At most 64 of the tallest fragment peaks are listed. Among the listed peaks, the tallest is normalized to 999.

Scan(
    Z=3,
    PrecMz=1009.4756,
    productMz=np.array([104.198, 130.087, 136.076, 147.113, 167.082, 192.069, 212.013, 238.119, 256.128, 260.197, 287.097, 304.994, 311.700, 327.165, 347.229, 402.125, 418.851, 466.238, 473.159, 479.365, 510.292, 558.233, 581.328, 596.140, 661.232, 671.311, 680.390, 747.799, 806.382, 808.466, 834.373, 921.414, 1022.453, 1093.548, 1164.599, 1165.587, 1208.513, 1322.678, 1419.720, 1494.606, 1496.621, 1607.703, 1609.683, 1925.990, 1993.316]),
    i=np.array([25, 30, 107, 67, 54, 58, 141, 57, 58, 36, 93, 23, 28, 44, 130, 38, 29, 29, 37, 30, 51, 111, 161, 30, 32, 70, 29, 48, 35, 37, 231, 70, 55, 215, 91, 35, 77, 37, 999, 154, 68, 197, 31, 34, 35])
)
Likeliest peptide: RDGNDLYSTADGNDLPSAAGNNQVAYSLK (0.99)
Modifications: none; Matched intensity: 82%; Bond coverage: 18 of 28; From protein: Flagellar hook-basal body complex protein FlhO (flhO, P39752); Location: 193-221; Protein's organism: Bacillus subtilis; Observed mass: 3025.405 Da; Residues whose order the peaks leave open: R1-D5, A10-D11, G12-D14, S17-A18, G20-N22
Interpreted peaks: 147.113 y1, 260.197 y2, 347.229 y3, 510.292 y4, 581.328 y5, 680.390 y6, 808.466 y7, 1093.548 y10, 1164.599 y11, 1322.678 y13, 1419.720 y14, 558.233 b5, 671.311 b6, 834.373 b7, 921.414 b8, 1022.453 b9, 1208.513 b11, 1494.606 b14, 747.799 b14++, 1607.703 b15, 130.087 y1-NH3, 806.382 a7, 238.119 int PSA-H2O, 256.128 int PSA, 287.097 int DGN, 327.165 int PSAA, 402.125 int DGND, 136.076 imm(Y)

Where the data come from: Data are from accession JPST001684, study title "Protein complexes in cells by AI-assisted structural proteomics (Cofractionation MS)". The sample material stems from Bacillus subtilis subsp. subtilis str. 168. Recorded for this sample: strain: 168. Enzyme used for proteolysis: trypsin. Acquired on Q Exactive.